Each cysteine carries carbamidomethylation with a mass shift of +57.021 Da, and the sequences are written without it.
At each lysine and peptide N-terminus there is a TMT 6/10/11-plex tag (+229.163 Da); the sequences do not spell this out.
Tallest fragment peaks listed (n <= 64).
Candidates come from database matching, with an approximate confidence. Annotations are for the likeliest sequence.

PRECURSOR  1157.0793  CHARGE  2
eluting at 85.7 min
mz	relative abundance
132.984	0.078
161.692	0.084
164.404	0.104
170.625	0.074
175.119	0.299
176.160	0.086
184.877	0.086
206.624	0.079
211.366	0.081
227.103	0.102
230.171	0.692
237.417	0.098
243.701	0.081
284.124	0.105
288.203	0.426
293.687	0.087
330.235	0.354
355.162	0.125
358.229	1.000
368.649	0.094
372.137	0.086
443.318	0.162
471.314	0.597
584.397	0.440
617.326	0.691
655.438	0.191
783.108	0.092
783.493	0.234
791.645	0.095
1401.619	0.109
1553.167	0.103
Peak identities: b1 = 358.229, cleaved tag = 230.171, y5 = 617.326, b2 = 471.314, b3 = 584.397, y2 = 288.203, a1 = 330.235, y1 = 175.119, b5 = 783.493, b4 = 655.438, a2 = 443.318, internal PEQ = 355.162, y12 = 1401.619, internal EGP = 284.124, internal PE = 227.103
Ranked matches:
  QLLAQEGPEQEEDAEELR (99%)
Mods: only the fixed ones
Formula: C94[13C]4H158N25[15N]O38
Theoretical neutral mass: 2312.1335 Da
Precursor error: +4.6 ppm
Matched intensity: 80%
Bonds covered: 9 of 17
Order not fixed by the main ion series: G7-D13, A14-E16

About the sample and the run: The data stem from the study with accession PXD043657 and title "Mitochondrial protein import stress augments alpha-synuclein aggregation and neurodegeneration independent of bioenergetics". The sample was taken from Mus musculus. Enzymatic digestion was performed using trypsin. What were the spectra measured on? Orbitrap Fusion Lumos.